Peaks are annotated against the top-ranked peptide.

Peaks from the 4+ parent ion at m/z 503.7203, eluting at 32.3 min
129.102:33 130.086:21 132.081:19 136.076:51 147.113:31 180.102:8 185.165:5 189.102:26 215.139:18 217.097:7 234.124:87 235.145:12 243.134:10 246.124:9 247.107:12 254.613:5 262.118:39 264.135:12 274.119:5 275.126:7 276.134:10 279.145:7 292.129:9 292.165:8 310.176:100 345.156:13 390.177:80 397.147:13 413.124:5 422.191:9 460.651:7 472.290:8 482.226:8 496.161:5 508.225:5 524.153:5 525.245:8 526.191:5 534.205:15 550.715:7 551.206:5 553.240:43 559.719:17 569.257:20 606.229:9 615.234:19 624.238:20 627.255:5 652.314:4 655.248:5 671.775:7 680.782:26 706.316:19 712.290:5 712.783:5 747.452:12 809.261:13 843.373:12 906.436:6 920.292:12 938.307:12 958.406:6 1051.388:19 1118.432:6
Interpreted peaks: {"147.113": "y1", "310.176": "y2", "482.226": "y4", "569.257": "y5", "706.316": "y6", "843.373": "y7", "422.191": "y7^2", "958.406": "y8", "1118.432": "y9", "559.719": "y9^2", "624.238": "y10^2", "680.782": "y11^2", "262.118": "b2", "390.177": "b3", "553.240": "b4", "652.314": "b5", "129.102": "y1-H2O", "130.086": "y1-NH3", "292.165": "y2-H2O", "550.715": "y9-H2O^2", "551.206": "y9-NH3^2", "615.234": "y10-H2O^2", "671.775": "y11-H2O^2", "234.124": "a2", "525.245": "a4", "215.139": "LE-CO internal", "243.134": "LE internal", "264.135": "QY-CO internal", "275.126": "HH internal", "276.134": "FQ internal", "292.129": "QY internal", "397.147": "HSGD internal", "413.124": "C(cam)DH internal", "136.076": "Imm-Y"}
Peptide call: (cam)-GFQYVLEC(cam)DHHSGDYK
ID confidence: fair, 75%
Next best: none

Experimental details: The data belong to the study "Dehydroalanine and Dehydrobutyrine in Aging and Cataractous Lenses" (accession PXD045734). Species: Homo sapiens. The sample: material: lens fiber cells; extract: urea-insoluble fraction. Proteolysis: trypsin. Spectra from Q Exactive, fragmentation method HCD.